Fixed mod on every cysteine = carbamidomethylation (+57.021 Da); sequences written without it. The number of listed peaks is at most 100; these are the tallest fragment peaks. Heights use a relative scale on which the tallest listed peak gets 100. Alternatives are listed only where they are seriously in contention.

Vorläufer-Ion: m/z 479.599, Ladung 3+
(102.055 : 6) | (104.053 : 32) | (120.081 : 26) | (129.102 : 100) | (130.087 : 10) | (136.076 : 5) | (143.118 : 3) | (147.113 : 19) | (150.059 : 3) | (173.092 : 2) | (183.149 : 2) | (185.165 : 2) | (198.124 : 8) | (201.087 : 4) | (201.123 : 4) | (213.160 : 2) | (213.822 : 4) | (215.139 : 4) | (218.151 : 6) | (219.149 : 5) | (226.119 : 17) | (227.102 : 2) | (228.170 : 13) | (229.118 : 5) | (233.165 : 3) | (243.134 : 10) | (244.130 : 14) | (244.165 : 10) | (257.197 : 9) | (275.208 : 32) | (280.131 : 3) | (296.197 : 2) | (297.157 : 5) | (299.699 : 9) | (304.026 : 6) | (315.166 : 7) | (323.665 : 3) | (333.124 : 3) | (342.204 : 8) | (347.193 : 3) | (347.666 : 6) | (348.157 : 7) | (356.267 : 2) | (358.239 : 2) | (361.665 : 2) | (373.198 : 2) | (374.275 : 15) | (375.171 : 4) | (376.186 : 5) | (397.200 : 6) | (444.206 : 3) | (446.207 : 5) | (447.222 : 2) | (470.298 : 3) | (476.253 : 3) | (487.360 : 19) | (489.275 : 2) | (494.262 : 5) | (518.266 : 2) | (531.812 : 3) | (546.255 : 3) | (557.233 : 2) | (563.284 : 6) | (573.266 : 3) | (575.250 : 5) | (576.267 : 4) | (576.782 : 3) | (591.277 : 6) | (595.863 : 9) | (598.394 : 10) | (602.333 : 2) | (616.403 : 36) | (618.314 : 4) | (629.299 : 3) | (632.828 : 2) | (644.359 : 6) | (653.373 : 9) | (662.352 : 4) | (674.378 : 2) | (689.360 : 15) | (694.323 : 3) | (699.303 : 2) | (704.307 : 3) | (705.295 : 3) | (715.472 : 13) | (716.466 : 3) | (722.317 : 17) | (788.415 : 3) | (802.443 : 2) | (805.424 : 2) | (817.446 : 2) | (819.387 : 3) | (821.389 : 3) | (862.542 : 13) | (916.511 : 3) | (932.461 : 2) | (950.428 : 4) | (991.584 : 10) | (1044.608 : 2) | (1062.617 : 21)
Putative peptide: MN[+0.9840]KAEFVELVKK, probability 99%
Mods: deamidation on N2; Molecular formula: C65H109N15O19S; Bonds covered: 11 of 11; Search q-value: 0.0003; From protein: DNA-binding protein HU (hup, A0AAI8QHU3); Location: 1-12; Organism: Helicobacter cinaedi; Neutral mass: 1435.775 Da
Peaks accounted for: 102.055: E immonium, 104.053: M immonium, 120.081: F immonium, 129.102: y1-H2O, 130.087: y1-NH3, 147.113: y1, 173.092: int(AE-CO), 185.165: int(LV-CO), 201.087: int(AE), 201.123: int(VE-CO), 213.160: int(LV), 215.139: int(EL-CO), 228.170: int(VK), 229.118: int(VE), 243.134: int(EL), 244.130: int(N[+0.9840]K), 257.197: y2-H2O, 275.208: y2, 299.699: y5-H2O²⁺, 315.166: int(N[+0.9840]KA), 342.204: int(VEL), 348.157: int(AEF), 356.267: y3-H2O, 358.239: y6²⁺, 361.665: b6²⁺, 374.275: y3, 375.171: b3, 376.186: int(EFV), 444.206: int(N[+0.9840]KAE), 446.207: b4, 447.222: int(AEFV), 470.298: int(ELVK), 476.253: int(KAEF), 487.360: y4, 531.812: y9²⁺, 557.233: b5-H2O, 575.250: b5, 595.863: y10²⁺, 598.394: y5-H2O, 616.403: y5, 653.373: y11²⁺, 694.323: a6, 704.307: b6-H2O, 705.295: b6-NH3, 715.472: y6, 722.317: b6, 821.389: b7, 862.542: y7, 950.428: b8, 991.584: y8, 1044.608: y9-H2O, 1062.617: y9

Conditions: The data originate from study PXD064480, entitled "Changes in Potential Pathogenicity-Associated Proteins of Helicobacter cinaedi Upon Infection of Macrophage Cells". This one is from Helicobacter cinaedi CCUG 18818 = ATCC BAA-847. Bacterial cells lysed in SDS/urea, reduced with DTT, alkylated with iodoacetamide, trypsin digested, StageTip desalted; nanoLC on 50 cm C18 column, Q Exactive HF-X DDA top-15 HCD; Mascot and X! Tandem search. Experimental condition: strain: ATCC BAA-847. Protease used: trypsin.